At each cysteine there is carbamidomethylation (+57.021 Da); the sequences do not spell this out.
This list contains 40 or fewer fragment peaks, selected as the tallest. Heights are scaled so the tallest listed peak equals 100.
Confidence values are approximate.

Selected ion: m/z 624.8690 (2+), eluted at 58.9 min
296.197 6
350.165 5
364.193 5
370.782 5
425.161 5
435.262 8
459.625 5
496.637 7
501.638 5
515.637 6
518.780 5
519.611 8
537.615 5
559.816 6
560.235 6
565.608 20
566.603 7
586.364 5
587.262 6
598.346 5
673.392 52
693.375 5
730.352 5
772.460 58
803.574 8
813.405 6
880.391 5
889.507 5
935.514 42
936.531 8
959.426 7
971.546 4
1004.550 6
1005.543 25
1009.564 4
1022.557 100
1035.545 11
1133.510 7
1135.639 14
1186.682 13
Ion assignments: 586.364 y5, 673.392 y6 +S, 772.460 y7 +V, 935.514 y8 +Y, 1022.557 y9 +S, 1135.639 y10 +I, 1004.550 y9-H2O, 1005.543 y9-NH3, 559.816 y10-NH3 2+, 296.197 b3-H2O
Best hit: IISYVSNALIR
Certainty: 0.99
Modified residues: none; Chemical formula: C57H97N15O16; Theoretical neutral mass: 1247.7238 Da; Mass error: -0.3 ppm; Share of listed intensity explained: 61%; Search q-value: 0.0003; Order not fixed by the main ion series: N7-R11

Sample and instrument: Cleavage enzyme: trypsin. Spectra were acquired on timsTOF Pro.